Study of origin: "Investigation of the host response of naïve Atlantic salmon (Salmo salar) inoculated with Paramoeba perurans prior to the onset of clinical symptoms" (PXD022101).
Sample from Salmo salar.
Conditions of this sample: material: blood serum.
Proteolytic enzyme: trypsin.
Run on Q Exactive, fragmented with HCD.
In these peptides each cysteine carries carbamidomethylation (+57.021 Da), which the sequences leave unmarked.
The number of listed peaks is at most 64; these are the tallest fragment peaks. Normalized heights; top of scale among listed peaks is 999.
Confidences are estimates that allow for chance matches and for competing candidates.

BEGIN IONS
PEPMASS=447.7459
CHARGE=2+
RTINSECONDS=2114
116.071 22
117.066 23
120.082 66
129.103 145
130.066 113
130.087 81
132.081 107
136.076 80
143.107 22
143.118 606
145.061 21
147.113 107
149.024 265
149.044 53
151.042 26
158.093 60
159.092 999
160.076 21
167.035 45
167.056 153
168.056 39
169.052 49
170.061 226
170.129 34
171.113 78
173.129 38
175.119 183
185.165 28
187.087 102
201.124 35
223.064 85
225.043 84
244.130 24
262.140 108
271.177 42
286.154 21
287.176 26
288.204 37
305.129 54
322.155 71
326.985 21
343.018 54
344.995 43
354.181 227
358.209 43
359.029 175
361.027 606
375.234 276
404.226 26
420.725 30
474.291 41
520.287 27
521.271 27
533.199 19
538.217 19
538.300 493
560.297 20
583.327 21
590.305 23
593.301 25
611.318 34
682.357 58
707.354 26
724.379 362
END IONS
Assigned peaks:
y1: 175.119
y2: 288.204
y3: 375.234
y4: 538.300
y5: 724.379
b2: 171.113
y1-NH3: 158.093
y2-NH3: 271.177
y3-NH3: 358.209
y4-H2O: 520.287
y4-NH3: 521.271
y5-NH3: 707.354
y5-NH3^2: 354.181
a2: 143.118
internal SL-CO: 173.129
internal SL: 201.124
immonium Y: 136.076
immonium W: 159.092
ID: GLWYSLR
Certainty: 99%
Next best: n/a
Mods: none; Calculated mass: 893.4759 Da; Explained intensity: 51%; From protein: Fibrinogen like 1B (fgl1b, A0ABM3EQU2); Residues: 303-309; Protein's organism: Salmo salar; Neutral mass: 893.477 Da; Residues the ladder does not order: G1-L2